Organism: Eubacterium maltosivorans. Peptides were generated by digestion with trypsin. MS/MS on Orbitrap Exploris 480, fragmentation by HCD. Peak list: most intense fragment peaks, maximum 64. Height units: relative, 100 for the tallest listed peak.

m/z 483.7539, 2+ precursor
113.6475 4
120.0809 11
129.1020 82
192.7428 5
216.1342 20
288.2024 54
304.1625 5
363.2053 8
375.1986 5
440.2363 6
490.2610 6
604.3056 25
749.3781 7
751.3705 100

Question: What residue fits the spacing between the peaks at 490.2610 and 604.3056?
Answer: Gap 114.0446: asparagine (N), residue mass 114.0429.

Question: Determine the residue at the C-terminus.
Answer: R, that is, arginine.

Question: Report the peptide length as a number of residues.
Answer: 8 residues long.

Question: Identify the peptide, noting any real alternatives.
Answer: SKFNSDIR 0.99

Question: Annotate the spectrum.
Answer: 288.2024 -> y(2), 490.2610 -> y(4), 604.3056 -> y(5), 751.3705 -> y(6), 440.2363 -> y(7)^2, 216.1342 -> b(2), 363.2053 -> b(3), 120.0809 -> imm(F)

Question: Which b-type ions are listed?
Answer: b2 and b3.

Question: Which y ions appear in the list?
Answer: y2, y4, y5, y6 and y7.

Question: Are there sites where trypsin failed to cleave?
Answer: No cut occurred after K2, so the count is 1.

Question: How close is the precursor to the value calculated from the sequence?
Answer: Using the theoretical m/z of 483.7538, one obtains an error of +0.2 ppm.